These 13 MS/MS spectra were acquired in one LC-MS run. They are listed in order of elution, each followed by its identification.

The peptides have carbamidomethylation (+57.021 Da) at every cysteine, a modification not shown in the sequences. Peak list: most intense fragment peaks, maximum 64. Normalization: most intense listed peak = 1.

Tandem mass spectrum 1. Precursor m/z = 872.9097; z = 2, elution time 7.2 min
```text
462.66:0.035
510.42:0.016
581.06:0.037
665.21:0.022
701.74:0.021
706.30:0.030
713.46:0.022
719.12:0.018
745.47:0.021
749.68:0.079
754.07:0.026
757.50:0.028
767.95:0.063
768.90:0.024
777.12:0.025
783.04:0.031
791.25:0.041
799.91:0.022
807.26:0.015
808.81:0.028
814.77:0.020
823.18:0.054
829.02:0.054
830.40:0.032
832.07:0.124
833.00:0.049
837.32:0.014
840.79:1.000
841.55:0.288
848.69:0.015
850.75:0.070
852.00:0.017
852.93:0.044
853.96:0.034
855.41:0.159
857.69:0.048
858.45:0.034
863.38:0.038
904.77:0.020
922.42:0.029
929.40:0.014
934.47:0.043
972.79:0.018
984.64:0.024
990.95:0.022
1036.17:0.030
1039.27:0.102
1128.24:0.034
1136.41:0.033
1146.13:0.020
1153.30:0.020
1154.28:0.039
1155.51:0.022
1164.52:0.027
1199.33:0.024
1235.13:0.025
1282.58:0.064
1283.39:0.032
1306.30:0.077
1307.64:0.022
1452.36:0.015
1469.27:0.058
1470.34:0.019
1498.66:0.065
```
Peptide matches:
1. VM[Oxidation]SEKDSENKAAYEK (very strong, 99%)
Calculated monoisotopic mass: 1743.7985 Da; Backbone bonds with an ion: 6 of 14; Species: Trichococcus patagoniensis; Order not fixed by the main ion series: V1-M2, S3-K5, S7-N9, Y13-K15
Labelled peaks:
y5	581.06
y13²⁺	749.68
b9	1036.17
y9	1039.27
y10	1154.28
b12	1306.30

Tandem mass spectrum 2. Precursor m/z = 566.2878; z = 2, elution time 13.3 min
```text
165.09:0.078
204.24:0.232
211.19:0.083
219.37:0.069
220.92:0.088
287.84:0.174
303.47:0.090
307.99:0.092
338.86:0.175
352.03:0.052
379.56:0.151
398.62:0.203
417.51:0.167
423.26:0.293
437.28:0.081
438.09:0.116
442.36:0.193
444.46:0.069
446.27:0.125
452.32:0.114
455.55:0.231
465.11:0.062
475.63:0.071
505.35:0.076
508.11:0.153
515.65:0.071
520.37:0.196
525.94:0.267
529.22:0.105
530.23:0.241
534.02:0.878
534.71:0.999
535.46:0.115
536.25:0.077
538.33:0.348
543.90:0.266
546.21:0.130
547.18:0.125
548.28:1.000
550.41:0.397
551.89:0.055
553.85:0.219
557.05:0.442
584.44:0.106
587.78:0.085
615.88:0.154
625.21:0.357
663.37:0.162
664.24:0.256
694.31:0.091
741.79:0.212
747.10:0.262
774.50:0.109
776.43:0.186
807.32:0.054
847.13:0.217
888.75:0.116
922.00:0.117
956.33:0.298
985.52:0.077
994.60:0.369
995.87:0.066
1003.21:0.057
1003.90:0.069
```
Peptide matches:
1. HM[Oxidation]ALVANTMK (strong, 90%)
Calculated monoisotopic mass: 1130.5576 Da; Backbone bonds with an ion: 4 of 9; Species: Trichococcus patagoniensis; Order not fixed by the main ion series: M2-A3, V5-M9
Labelled peaks:
b5-H2O	550.41
parent-H2O²⁺	557.05
y6	663.37
y7	776.43
b9	985.52
y9	994.60

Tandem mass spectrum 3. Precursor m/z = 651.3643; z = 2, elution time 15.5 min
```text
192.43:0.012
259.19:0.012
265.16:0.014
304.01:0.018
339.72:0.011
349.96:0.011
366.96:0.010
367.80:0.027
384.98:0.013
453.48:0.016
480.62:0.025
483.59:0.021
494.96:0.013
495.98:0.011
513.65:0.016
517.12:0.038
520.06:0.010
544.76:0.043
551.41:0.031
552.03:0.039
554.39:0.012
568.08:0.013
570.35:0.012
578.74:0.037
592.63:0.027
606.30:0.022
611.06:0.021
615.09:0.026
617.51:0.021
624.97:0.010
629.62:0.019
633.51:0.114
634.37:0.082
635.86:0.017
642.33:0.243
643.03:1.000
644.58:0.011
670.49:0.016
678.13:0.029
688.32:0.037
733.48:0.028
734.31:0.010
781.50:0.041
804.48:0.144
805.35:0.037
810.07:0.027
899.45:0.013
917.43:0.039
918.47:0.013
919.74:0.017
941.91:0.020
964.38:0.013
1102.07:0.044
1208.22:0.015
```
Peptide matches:
1. QANAIASETLKR (very strong, 98%)
Calculated monoisotopic mass: 1300.7099 Da; Backbone bonds with an ion: 4 of 11; Species: Trichococcus patagoniensis; Order not fixed by the main ion series: Q1-A4, S7-E8, T9-R12
Labelled peaks:
y4	517.12
b6-H2O	551.41
parent-H2O²⁺	642.33
y6	733.48
y6 iso1	734.31
y7	804.48
y7 iso1	805.35
y8	917.43
y8 iso1	918.47

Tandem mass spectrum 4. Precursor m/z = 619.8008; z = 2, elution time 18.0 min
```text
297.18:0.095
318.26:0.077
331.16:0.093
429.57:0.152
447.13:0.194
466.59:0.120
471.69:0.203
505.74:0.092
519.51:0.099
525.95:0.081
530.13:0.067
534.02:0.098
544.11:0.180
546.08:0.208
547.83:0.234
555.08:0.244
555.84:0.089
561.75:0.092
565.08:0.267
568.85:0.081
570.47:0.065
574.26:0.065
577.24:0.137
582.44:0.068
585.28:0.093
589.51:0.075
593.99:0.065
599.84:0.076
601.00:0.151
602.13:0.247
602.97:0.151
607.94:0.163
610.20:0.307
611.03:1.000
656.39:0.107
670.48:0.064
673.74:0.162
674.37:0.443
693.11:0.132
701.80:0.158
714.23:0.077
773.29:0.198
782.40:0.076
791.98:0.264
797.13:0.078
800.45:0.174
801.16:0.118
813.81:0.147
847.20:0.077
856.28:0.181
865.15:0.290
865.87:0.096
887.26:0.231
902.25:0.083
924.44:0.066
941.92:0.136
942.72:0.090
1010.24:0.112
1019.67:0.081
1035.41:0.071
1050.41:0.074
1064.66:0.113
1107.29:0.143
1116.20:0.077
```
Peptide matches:
1. MGYNVQVENGK (very strong, 99%)
Calculated monoisotopic mass: 1237.5761 Da; Backbone bonds with an ion: 9 of 10; Species: Trichococcus patagoniensis; Order not fixed by the main ion series: G10-K11
Labelled peaks:
y3	318.26
y4	447.13
y5	546.08
b5	565.08
parent-H2O²⁺	611.03
y6	674.37
b6	693.11
y7	773.29
y8	887.26
b9	1035.41
y9	1050.41
y10	1107.29

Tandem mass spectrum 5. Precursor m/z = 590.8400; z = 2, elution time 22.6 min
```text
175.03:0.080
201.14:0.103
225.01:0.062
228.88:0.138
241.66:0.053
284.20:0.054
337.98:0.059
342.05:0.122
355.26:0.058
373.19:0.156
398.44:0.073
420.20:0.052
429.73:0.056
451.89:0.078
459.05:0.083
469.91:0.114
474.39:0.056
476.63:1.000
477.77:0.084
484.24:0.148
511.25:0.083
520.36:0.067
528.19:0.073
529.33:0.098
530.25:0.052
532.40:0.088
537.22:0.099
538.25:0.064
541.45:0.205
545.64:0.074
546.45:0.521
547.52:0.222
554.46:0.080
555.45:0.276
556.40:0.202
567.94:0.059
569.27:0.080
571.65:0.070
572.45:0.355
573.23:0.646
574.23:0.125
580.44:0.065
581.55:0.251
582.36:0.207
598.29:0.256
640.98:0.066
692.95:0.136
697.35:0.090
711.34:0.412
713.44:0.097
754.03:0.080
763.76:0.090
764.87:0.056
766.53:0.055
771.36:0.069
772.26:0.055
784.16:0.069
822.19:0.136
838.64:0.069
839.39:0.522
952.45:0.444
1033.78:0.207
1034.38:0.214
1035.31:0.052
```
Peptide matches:
1. VEIQLNSIHK (very strong, 99%)
Calculated monoisotopic mass: 1179.6612 Da; Backbone bonds with an ion: 9 of 9; Species: Trichococcus patagoniensis; Order not fixed by the main ion series: none
Labelled peaks:
a2	201.14
b2	228.88
y2	284.20
b3	342.05
y7²⁺	420.20
y8²⁺	476.63
y4	484.24
y9-H2O²⁺	532.40
y9²⁺	541.45
parent-H2O²⁺	581.55
y5	598.29
b6	697.35
y6	711.34
b7	784.16
y7	839.39
y8	952.45
b9	1034.38
b9 iso1	1035.31

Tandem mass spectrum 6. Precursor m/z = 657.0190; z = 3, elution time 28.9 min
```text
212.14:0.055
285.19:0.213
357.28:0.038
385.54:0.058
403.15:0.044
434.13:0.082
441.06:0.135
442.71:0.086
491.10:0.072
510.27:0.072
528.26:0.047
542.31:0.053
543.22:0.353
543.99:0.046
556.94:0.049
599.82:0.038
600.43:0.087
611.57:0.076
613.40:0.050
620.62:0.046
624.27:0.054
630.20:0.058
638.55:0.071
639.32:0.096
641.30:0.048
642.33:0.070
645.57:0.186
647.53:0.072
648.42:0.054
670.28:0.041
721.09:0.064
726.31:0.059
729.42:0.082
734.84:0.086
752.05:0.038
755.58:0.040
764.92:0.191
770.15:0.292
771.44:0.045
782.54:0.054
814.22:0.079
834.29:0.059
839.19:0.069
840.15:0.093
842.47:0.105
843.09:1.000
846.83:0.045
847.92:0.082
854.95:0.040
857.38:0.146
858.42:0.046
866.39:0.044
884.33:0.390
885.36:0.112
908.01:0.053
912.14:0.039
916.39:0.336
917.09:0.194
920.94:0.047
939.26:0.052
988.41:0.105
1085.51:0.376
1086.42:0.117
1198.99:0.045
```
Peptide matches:
1. HFGVSNQNPMQVELLKK (very strong, 99%)
Calculated monoisotopic mass: 1968.0251 Da; Backbone bonds with an ion: 14 of 16; Species: Trichococcus patagoniensis; Order not fixed by the main ion series: none
Labelled peaks:
b2	285.19
b7²⁺	385.54
b8-NH3²⁺ or b8-H2O²⁺	434.13
b4	441.06
b8²⁺	442.71
b9²⁺	491.10
b5	528.26
y9²⁺	543.22
y10²⁺	600.43
b11²⁺	620.62
y5	630.20
b6	642.33
b12²⁺	670.28
y6	729.42
b13²⁺	734.84
y13²⁺	764.92
b7	770.15
y14²⁺	814.22
y15²⁺	843.09
b15²⁺	847.92
y7	857.38
y7 iso1	858.42
b8	884.33
b8 iso1	885.36
y16²⁺	916.39
y8	988.41
y9	1085.51
y9 iso1	1086.42

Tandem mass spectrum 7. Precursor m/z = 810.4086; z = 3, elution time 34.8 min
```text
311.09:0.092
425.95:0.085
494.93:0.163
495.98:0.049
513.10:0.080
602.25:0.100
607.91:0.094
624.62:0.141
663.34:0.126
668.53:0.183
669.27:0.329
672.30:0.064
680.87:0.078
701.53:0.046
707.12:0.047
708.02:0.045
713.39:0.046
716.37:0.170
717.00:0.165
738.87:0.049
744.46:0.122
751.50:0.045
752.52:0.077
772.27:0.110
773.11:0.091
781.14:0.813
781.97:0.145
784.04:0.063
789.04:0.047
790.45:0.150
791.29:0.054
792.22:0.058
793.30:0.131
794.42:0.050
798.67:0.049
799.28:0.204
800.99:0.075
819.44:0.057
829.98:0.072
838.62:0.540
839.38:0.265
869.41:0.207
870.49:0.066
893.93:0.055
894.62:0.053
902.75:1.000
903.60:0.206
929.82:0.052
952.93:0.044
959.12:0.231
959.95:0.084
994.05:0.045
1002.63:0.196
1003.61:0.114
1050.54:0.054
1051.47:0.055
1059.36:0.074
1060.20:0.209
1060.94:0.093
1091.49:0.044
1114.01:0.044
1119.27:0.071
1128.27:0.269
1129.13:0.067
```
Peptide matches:
1. [Gln->pyro-Glu]-QAQDSIKDEAIRSGQFFVNHR (very strong, 99%)
Calculated monoisotopic mass: 2428.1884 Da; Backbone bonds with an ion: 14 of 20; Species: Trichococcus patagoniensis; Order not fixed by the main ion series: Q1-Q3, D4-S5, G14-Q15, V18-H20
Labelled peaks:
b3	311.09
b5	513.10
y15³⁺	602.25
y10²⁺	624.62
y5	672.30
y11²⁺	680.87
b13²⁺	713.39
y12²⁺	716.37
y13²⁺	781.14
y6	819.44
y14²⁺	838.62
b8	869.41
b8 iso1	870.49
y15²⁺	902.75
b17²⁺	952.93
y16²⁺	959.12
y17²⁺ or b18²⁺	1002.63
y18²⁺	1060.20
y9	1091.49
b20²⁺	1128.27

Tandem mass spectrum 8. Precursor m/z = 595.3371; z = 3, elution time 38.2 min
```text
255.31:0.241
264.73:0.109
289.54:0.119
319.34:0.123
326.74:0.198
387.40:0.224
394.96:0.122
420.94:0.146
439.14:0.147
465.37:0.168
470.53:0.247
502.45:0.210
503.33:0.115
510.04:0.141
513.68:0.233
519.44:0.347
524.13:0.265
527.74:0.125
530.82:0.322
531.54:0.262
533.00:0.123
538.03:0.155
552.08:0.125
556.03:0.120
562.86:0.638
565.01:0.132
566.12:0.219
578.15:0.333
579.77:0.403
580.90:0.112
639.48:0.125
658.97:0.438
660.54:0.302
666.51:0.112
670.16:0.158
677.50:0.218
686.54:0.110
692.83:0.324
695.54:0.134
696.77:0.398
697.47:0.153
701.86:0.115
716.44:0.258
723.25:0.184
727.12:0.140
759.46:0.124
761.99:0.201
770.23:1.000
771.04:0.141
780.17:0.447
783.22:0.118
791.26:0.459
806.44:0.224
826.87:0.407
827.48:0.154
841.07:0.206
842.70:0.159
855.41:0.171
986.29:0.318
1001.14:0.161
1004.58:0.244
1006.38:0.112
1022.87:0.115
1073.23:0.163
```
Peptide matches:
1. MLFKELELNQHLLR (very strong, 99%)
Calculated monoisotopic mass: 1782.9815 Da; Backbone bonds with an ion: 6 of 13; Species: Trichococcus patagoniensis; Order not fixed by the main ion series: K4-L8, Q10-H11, L12-R14
Labelled peaks:
y5	666.51
b11²⁺	692.83
y11²⁺	696.77
y12²⁺	770.23
y6	780.17
y13²⁺	826.87
b8	1004.58

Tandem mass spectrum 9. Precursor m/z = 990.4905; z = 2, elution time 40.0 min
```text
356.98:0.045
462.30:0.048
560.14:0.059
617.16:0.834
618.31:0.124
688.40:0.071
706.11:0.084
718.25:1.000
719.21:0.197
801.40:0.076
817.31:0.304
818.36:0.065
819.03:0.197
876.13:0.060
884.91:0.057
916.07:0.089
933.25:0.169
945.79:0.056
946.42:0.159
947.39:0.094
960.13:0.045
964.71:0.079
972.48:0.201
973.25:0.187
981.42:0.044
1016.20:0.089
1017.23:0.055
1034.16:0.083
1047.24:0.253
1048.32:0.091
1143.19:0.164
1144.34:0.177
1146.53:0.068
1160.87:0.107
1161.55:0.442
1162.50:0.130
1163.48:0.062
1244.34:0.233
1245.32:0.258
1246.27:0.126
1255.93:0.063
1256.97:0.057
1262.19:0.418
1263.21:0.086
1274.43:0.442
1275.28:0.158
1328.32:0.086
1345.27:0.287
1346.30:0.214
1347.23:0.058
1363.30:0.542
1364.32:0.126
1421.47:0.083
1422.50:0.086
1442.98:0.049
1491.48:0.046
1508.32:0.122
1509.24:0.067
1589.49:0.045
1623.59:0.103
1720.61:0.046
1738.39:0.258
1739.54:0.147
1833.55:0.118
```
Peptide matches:
1. IQDDSFLNTEVTPEMLK (very strong, 99%)
Calculated monoisotopic mass: 1978.9558 Da; Backbone bonds with an ion: 12 of 16; Species: Trichococcus patagoniensis; Order not fixed by the main ion series: I1-Q2, D4-S5, P13-E14, M15-L16
Labelled peaks:
b3	356.98
y5	617.16
y5 iso1	618.31
b6	706.11
y6	718.25
y6 iso1	719.21
b7-H2O	801.40
y7	817.31
y7 iso1	818.36
b7	819.03
b8-NH3	916.07
b8	933.25
y8	946.42
y8 iso1	947.39
parent-H2O²⁺	981.42
b9-H2O	1016.20
b9	1034.16
y9	1047.24
y9 iso1	1048.32
y10-NH3	1144.34
y10	1161.55
y10 iso1	1162.50
b11-H2O	1244.34
b11-NH3	1245.32
b11-NH3 iso1	1246.27
b11	1262.19
b11 iso1	1263.21
y11	1274.43
y11 iso1	1275.28
b12-H2O	1345.27
b12-H2O iso1	1346.30
b12	1363.30
b12 iso1	1364.32
y12	1421.47
y12 iso1	1422.50
y13-NH3	1491.48
b14	1589.49
y14	1623.59
y15	1738.39
y15 iso1	1739.54
b16	1833.55

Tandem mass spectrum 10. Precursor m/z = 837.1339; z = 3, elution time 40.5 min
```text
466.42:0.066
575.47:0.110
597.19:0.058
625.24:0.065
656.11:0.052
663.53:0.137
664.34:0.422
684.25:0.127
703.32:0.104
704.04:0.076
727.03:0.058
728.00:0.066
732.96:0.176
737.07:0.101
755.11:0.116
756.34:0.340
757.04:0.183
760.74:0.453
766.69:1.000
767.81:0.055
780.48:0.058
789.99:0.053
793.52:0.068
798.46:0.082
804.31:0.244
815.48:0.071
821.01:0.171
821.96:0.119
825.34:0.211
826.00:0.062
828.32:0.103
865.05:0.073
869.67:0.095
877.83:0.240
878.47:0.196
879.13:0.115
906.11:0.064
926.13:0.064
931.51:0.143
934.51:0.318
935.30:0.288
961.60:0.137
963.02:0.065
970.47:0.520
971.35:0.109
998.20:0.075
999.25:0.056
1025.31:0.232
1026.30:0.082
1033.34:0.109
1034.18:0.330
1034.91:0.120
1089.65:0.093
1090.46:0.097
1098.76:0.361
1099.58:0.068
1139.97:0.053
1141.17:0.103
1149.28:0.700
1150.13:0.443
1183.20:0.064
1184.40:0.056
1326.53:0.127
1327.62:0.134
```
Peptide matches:
1. VLTEQALNEGKPANIVEKMIVGR (very strong, 99%)
Calculated monoisotopic mass: 2508.3734 Da; Backbone bonds with an ion: 14 of 22; Species: Trichococcus patagoniensis; Order not fixed by the main ion series: P12-I15, V16-E17, M19-R23
Labelled peaks:
y8²⁺	466.42
y5	575.47
b6-NH3	625.24
y12²⁺	664.34
y6	703.32
y13²⁺	728.00
y20³⁺	732.96
y14²⁺	756.34
y21³⁺	766.69
b15²⁺	789.99
y22³⁺	804.31
y7-NH3	815.48
y15²⁺	821.01
b8 or y16-NH3²⁺	869.67
y16²⁺	877.83
y8	931.51
y17²⁺	934.51
y18²⁺	970.47
y19²⁺	1034.18
y20²⁺	1098.76
y21²⁺	1149.28

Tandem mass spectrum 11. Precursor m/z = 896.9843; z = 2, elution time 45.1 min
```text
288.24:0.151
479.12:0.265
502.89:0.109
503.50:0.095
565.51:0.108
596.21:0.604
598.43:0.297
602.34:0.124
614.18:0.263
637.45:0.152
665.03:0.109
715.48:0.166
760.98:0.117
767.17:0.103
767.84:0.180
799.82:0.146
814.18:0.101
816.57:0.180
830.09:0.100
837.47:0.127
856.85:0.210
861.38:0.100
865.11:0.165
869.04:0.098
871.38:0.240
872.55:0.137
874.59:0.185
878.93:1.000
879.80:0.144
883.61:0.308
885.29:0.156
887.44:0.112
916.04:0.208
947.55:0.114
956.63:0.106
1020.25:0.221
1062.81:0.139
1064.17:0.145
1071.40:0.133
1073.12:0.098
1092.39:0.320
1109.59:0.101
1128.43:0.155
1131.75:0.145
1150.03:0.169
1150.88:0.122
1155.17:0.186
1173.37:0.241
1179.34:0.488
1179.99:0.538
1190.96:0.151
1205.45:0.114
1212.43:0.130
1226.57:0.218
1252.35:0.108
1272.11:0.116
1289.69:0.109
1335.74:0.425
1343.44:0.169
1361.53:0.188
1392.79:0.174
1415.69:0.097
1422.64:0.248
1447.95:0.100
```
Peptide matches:
1. ELGASGVSFETIVASGIR (very strong, 99%)
Calculated monoisotopic mass: 1791.9367 Da; Backbone bonds with an ion: 9 of 17; Species: Trichococcus patagoniensis; Order not fixed by the main ion series: E1-A4, G6-V7, F9-E10, V13-A14, S15-G16, I17-R18
Labelled peaks:
y2	288.24
b7-H2O	596.21
y6	602.34
b7	614.18
y7	715.48
y8	816.57
y10	1092.39
b12-H2O	1173.37
y11	1179.34
y13	1335.74
b14-H2O	1343.44
b14	1361.53
y14	1422.64

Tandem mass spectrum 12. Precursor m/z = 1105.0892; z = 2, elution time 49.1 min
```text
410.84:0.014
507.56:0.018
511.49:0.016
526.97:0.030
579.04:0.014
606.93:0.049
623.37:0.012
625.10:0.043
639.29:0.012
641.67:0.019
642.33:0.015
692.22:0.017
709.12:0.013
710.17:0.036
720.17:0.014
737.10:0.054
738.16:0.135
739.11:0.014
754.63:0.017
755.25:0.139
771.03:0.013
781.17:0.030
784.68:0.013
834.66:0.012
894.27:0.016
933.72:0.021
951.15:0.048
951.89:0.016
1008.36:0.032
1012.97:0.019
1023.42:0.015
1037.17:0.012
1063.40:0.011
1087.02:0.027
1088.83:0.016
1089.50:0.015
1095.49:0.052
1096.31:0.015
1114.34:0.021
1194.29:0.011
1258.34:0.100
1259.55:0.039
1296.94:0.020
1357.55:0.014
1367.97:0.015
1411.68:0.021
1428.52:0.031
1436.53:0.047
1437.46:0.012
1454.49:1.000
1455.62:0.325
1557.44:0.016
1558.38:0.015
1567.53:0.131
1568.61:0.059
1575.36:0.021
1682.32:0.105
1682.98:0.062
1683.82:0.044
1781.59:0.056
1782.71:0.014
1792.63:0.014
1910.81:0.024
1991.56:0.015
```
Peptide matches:
1. LANEVDLPVYSNLFTDSIAK (strong, 90%)
Calculated monoisotopic mass: 2208.1314 Da; Backbone bonds with an ion: 10 of 19; Species: Trichococcus patagoniensis; Order not fixed by the main ion series: L1-N3, P8-V9, N12-L13, T15-K20
Labelled peaks:
b5	526.97
b6-NH3	625.10
b7-H2O	737.10
b7-NH3	738.16
b7-NH3 iso1	739.11
b7	755.25
y7	781.17
b9	951.15
y9	1008.36
y10	1095.49
b10	1114.34
y11	1258.34
b13-NH3	1411.68
b13	1428.52
y13-H2O	1436.53
y13	1454.49
y13 iso1	1455.62
y14	1567.53
y14 iso1	1568.61
b14	1575.36
y16	1781.59
y16 iso1	1782.71
y17	1910.81

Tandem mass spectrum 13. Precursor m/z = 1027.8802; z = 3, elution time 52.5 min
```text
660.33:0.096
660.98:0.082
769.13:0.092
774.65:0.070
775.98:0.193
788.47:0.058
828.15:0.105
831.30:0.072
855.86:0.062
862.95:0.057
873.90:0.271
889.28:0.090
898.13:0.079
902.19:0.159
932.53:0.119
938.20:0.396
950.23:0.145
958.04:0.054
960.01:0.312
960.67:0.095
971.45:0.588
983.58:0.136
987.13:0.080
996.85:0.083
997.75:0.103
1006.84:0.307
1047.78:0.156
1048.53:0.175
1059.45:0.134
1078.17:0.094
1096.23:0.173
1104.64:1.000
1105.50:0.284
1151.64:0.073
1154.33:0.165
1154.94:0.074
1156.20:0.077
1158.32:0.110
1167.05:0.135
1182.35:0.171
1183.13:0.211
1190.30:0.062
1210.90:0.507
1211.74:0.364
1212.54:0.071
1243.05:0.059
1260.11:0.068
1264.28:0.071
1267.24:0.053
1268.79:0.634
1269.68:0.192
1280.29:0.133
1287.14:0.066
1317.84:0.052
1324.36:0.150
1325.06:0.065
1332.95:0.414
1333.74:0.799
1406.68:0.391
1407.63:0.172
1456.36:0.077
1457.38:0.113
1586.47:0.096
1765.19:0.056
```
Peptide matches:
1. VAVM[Oxidation]EDGGVIEYGSILDIFTKPQNQLTK (strong, 90%)
Calculated monoisotopic mass: 3080.5740 Da; Backbone bonds with an ion: 13 of 27; Species: Trichococcus patagoniensis; Order not fixed by the main ion series: V1-A2, G13-I15, L16-D17, I18-K28
Labelled peaks:
b15²⁺	769.13
y15²⁺ or b17-H2O²⁺	873.90
y24³⁺	889.28
y16²⁺	902.19
y25³⁺	938.20
y26³⁺	971.45
y17²⁺	983.58
y18²⁺	1048.53
y19²⁺	1104.64
y20²⁺	1154.33
b22-H2O²⁺	1167.05
y21²⁺	1183.13
y22²⁺	1210.90
y23²⁺	1268.79
y11	1317.84
y24-H2O²⁺	1324.36
y24²⁺	1332.95
y25²⁺	1406.68
y26²⁺	1456.36

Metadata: The sample was obtained from Trichococcus patagoniensis. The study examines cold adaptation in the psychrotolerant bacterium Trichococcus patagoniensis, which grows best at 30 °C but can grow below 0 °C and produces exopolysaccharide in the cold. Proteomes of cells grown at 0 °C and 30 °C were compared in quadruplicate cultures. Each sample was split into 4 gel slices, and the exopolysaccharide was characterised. Conditions of this sample: strain: DSM 18806T; material: cells; treatment: growth at 0 °C; extract: French press lysate, in-gel tryptic digest; fraction: gel slice c. Proteins were digested with trypsin. Fragment spectra were generated by CID and measured on LTQ Orbitrap. Expect fragment mass errors of up to 0.5 m/z.